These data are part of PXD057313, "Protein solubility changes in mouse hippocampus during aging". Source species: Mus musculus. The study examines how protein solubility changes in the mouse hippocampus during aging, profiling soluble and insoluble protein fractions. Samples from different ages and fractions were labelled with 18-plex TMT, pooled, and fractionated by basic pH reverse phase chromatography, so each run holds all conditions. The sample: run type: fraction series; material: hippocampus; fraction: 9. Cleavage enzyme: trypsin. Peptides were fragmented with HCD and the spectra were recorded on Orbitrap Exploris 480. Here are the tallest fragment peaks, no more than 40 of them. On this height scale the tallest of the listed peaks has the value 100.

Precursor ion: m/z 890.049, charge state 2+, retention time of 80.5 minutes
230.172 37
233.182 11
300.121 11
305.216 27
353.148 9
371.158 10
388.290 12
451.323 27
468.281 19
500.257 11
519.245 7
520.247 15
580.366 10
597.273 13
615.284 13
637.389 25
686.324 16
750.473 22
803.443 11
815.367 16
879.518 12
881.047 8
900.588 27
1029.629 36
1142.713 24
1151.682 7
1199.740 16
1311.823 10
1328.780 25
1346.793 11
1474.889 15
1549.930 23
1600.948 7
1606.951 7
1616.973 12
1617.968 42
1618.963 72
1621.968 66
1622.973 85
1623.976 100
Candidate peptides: {"[+304.2071]-YK[+304.2071]ELGEK[+304.2071]": "99%"}
Mods: a TMTpro tag on the N-terminus, a TMTpro tag on K2 and a TMTpro tag on K7
Matched intensity: 31%
Cleavages seen: 6 of 6
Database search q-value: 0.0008
Organism: Mus musculus
Marked peaks:
m/z 1029.629: b3
m/z 451.323: y1
m/z 900.588: b2
m/z 305.216: cleaved tag
m/z 637.389: y3
m/z 1328.780: b6
m/z 1142.713: b4
m/z 750.473: y4
m/z 468.281: b1
m/z 1199.740: b5
m/z 879.518: y5
m/z 1311.823: y6
m/z 580.366: y2
m/z 881.047: precursor-H2O^2